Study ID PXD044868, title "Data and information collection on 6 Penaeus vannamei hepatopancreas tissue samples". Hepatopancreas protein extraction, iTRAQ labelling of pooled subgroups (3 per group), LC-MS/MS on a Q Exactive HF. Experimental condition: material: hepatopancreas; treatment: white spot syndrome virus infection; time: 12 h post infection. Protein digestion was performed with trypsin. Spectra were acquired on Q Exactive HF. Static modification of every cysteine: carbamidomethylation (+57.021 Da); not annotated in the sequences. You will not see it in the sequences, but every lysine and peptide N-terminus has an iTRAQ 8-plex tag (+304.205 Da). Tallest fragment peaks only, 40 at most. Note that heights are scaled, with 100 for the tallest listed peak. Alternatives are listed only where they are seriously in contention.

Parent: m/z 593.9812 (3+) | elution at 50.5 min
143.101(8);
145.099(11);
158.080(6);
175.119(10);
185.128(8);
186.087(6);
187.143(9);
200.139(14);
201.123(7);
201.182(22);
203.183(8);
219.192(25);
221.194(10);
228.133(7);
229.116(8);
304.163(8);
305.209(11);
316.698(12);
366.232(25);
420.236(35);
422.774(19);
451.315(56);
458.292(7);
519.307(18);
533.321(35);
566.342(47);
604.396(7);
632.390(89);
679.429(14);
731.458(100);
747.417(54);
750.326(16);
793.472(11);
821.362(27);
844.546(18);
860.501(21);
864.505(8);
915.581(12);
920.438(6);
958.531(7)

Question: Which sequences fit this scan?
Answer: DVLDLVASTEEER (firm)

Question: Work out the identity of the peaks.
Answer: 175.119 = y1; 304.163 = y2; 750.326 = y6; 821.362 = y7; 920.438 = y8; 420.236 = b1; 519.307 = b2; 632.390 = b3; 747.417 = b4; 860.501 = b5; 604.396 = a3; 305.209 = cleaved tag
Probable second peptide in the scan: DLVVIAANLDK (3+), giving 451.315 = y1; 533.321 = b2; 566.342 = y2; 679.429 = y3; 731.458 = b4; 793.472 = y4; 844.546 = b5; 864.505 = y5; 915.581 = b6